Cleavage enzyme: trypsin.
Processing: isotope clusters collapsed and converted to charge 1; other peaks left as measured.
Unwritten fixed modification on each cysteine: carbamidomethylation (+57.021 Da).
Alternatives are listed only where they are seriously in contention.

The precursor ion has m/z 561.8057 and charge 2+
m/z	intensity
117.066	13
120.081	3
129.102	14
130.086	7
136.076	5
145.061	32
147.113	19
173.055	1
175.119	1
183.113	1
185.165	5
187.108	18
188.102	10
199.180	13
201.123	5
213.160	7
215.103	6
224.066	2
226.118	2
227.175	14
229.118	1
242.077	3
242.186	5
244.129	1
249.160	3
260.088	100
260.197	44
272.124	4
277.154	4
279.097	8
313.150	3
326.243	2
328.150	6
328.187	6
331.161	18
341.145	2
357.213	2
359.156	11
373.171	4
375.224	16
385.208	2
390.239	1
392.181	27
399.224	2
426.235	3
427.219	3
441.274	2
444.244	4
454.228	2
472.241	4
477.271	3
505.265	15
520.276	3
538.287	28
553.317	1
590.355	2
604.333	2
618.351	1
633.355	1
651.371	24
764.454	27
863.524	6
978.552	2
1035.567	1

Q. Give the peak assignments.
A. a2 117.07; y1-H2O 129.10; y1-NH3 130.09; imm Y 136.08; b2 145.06; y1 147.11; int GD 173.06; int VL-CO 185.17; int DV-CO 187.11; int LI-CO 199.18; int DL-CO 201.12; int VL 213.16; int DV 215.10; int LI 227.18; int DL 229.12; b3-H2O 242.08; y2-H2O 242.19; int IY-CO 249.16; b3 260.09; y2 260.20; int GDV 272.12; int IY 277.15; int YD 279.10; int VLI 326.24; int DVL 328.19; a4 331.16; b4-H2O 341.15; y3-H2O 357.21; b4 359.16; y3 375.22; int GDVL 385.21; int LIY 390.24; int IYD 392.18; int DVLI 441.27; a5 444.24; b5-H2O 454.23; b5 472.24; int LIYD 505.27; y4-H2O 520.28; y4 538.29; y5-H2O 633.36; y5 651.37; y6 764.45; y7 863.52; y8 978.55; y9 1035.57

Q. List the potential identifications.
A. SGDVLIYDLK [99%]

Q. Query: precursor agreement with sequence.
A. The calculated m/z comes out at 561.8057, for an error of 0.0 ppm.

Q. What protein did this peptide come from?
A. tRNA (Guanine-N(7)-)-methyltransferase non-catalytic subunit wuho (LOC126912713, A0A9R0EAS1, Spodoptera frugiperda), residues 104 to 113; it is shared, with other genes numbering 1.

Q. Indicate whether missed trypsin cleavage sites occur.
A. None were missed.

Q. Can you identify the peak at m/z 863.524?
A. The signal at m/z 863.524 is annotated y7: the last 7 residues (VLIYDLK), charge 1+.